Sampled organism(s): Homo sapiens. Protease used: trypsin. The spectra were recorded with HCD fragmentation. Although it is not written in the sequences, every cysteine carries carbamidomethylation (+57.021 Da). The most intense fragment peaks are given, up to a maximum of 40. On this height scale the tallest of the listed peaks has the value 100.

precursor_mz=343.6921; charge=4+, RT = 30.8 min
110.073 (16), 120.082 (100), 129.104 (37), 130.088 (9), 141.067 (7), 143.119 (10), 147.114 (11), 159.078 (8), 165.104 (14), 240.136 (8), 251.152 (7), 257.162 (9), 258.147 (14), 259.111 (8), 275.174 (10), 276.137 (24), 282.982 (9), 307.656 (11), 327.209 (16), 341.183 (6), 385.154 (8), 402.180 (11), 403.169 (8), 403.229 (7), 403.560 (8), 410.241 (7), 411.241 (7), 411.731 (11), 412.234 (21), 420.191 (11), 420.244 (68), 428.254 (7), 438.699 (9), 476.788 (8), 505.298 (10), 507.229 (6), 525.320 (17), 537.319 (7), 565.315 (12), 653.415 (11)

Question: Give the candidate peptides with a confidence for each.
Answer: FQSGIGEKLHQK [99%]

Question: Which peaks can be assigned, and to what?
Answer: 147.114 [y1] | 275.174 [y2] | 412.234 [y3] | 525.320 [y4] | 653.415 [y5] | 327.209 [y5++] | 420.244 [y7++] | 476.788 [y8++] | 505.298 [y9++] | 276.137 [b2] | 420.191 [b4] | 129.104 [y1-H2O] | 130.088 [y1-NH3] | 257.162 [y2-H2O] | 258.147 [y2-NH3] | 411.241 [y7-H2O++] | 411.731 [y7-NH3++] | 259.111 [b2-NH3] | 402.180 [b4-H2O] | 403.169 [b4-NH3] | 251.152 [int. LH] | 428.254 [int. IGEK] | 110.073 [immonium H] | 120.082 [immonium F]

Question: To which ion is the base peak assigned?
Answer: m/z 120.082 is due to immonium F, that is, the immonium ion of phenylalanine.

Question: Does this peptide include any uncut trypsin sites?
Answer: 1; cleavage was missed after K8.

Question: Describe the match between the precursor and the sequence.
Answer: A theoretical m/z of 343.6899 puts the error at +6.3 ppm.

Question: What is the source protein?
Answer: Peroxisomal carnitine O-octanoyltransferase (CROT, Q9UKG9), residues 58 to 69.